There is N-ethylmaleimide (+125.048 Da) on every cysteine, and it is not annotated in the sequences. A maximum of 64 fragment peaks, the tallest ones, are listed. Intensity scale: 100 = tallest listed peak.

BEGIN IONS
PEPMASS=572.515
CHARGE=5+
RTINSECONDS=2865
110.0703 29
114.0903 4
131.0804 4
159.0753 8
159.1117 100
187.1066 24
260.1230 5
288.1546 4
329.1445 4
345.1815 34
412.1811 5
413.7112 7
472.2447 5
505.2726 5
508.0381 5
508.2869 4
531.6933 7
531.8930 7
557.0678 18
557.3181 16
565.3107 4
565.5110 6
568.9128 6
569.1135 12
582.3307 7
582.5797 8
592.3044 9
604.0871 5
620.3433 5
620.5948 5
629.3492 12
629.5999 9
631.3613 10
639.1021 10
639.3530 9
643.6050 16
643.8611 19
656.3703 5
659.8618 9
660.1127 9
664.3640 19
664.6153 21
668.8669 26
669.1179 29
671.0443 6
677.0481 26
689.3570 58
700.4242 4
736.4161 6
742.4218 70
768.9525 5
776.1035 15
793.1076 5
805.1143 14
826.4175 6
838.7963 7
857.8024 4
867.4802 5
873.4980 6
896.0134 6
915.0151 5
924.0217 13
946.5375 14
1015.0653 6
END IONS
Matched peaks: {"505.2726": "y4", "592.3044": "y5 +S", "689.3570": "y6 +P", "826.4175": "y7 +H", "413.7112": "y7(2+)", "896.0134": "y16(2+)", "946.5375": "y17(2+) +T", "631.3613": "y17(3+)", "1015.0653": "y18(2+) +H", "677.0481": "y18(3+)", "742.4218": "y20(3+) +PV", "776.1035": "y21(3+) +T", "805.1143": "y22(3+) +S", "838.7963": "y23(3+) +T", "857.8024": "y24(3+) +G", "187.1066": "b2 +SV", "288.1546": "b3 +T", "159.1117": "a2", "568.9128": "precursor-H2O(5+)", "569.1135": "precursor-NH3(5+)", "131.0804": "int TG-CO", "159.0753": "int TG", "260.1230": "int TGT", "110.0703": "H immonium"}
Interpretation: SVTGTSTPVHTATTRPLVLLHPSTQTR
Reliability: high, 99%
Modified residues: none
Elemental formula: C123H208N38O40
Monoisotopic mass: 2857.5410 Da
Measured neutral mass: 2857.539 Da
Order taken from the database: S1-V2, P8-V9, A12-L20, T24-R27

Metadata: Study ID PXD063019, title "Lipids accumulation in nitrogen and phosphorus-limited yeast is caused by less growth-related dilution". Species in the dataset: Yarrowia lipolytica and Rhodotorula toruloides. Experimental condition: strain: IFO0880; material: cells; method: label-free data-dependent acquisition, Orbitrap Fusion Lumos. The protein sample was treated with trypsin for digestion. Fragmentation | HCD.